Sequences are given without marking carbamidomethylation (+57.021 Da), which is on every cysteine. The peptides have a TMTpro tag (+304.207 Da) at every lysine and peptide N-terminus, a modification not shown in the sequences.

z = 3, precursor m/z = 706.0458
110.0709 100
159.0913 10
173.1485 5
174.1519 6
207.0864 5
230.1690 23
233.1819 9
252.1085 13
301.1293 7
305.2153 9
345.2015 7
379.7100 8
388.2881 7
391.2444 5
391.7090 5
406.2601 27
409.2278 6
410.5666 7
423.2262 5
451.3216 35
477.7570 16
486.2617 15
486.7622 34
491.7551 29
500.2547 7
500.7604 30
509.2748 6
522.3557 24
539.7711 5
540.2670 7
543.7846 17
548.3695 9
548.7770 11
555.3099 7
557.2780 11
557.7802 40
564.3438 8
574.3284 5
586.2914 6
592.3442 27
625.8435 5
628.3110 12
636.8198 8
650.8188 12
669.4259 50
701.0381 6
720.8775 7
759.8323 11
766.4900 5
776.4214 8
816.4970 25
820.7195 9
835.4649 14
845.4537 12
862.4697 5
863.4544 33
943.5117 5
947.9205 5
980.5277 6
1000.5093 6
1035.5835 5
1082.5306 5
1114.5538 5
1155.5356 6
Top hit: TWPSSHNWFFAK, probability 0.99
Modifications: only the fixed ones
Theoretical neutral mass: 2115.1187 Da
Precursor error: -1.5 ppm
Matched intensity: 62%
Bond coverage: 10 of 11
From protein: Protein CREG1 (CREG1, O75629)
Species: Homo sapiens
Neutral mass: 2115.116 Da
Order not fixed by the main ion series: P3-S4
Peak assignments: 110.0709: imm. H, 669.4259: y3, 557.7802: b7++, 451.3216: y1, 863.4544: b5, 500.7604: b6++, 491.7551: b6-H2O++, 592.3442: b2, 406.2601: b1, 816.4970: y4, 522.3557: y2, 835.4649: a5, 252.1085: int(HN), 845.4537: b5-H2O, 650.8188: b8++, 548.7770: b7-H2O++, 159.0913: imm. W, 305.2153: cleaved tag, 776.4214: b4, 564.3438: a2, 301.1293: int(NW), 1000.5093: b6, 1114.5538: b7, 574.3284: b2-H2O

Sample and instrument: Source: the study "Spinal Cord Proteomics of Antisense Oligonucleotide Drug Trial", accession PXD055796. Species: Homo sapiens. Experimental condition: run type: fraction series; material: spinal cord tissue; extract: high-pH reversed-phase peptide fraction; fraction: 43. The peptides come from proteins digested with trypsin. The peptide ions were fragmented by HCD; the mass spectrometer was Orbitrap Astral.